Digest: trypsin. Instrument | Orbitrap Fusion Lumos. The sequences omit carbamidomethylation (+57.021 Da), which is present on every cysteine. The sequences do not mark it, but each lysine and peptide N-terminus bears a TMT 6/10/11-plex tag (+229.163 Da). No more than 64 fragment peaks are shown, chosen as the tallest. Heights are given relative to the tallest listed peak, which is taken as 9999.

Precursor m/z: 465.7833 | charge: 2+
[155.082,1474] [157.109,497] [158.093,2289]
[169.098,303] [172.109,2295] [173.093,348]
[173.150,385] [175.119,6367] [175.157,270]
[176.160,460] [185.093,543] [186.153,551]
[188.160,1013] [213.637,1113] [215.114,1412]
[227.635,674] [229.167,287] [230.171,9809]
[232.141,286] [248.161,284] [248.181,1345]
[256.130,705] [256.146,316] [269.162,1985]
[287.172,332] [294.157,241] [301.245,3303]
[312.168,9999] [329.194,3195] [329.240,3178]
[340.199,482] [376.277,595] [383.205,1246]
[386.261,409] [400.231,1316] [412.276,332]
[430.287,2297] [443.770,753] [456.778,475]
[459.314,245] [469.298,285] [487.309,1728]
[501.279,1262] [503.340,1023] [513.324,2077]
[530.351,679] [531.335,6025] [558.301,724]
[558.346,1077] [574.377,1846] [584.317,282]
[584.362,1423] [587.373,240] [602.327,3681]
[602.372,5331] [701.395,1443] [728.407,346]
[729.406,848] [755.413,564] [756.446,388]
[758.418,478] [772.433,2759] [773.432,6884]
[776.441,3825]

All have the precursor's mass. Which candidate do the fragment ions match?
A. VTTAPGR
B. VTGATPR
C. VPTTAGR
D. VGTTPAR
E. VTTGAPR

Pick A, VTTAPGR. Matching the b and y ions to the spectrum gives 11 for A, 8 for B, 5 for C, 6 for D and 8 for E.

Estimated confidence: 0.99
Annotation: y1 = 175.119, y2 = 232.141, y3 = 329.194, y4 = 400.231, y5 = 501.279, y6 = 602.327, b1 = 329.240, b2 = 430.287, b3 = 531.335, b4 = 602.372, b6 = 756.446, y1-H2O = 157.109, y1-NH3 = 158.093, y2-NH3 = 215.114, y3-NH3 = 312.168, y4-NH3 = 383.205, y6-H2O = 584.317, b2-H2O = 412.276, b3-H2O = 513.324, b4-H2O = 584.362, a1 = 301.245, a3 = 503.340, a4 = 574.377, precursor-H2O++ = 456.778, int PG = 155.082, int AP = 169.098, int TA = 173.093, intact tag = 230.171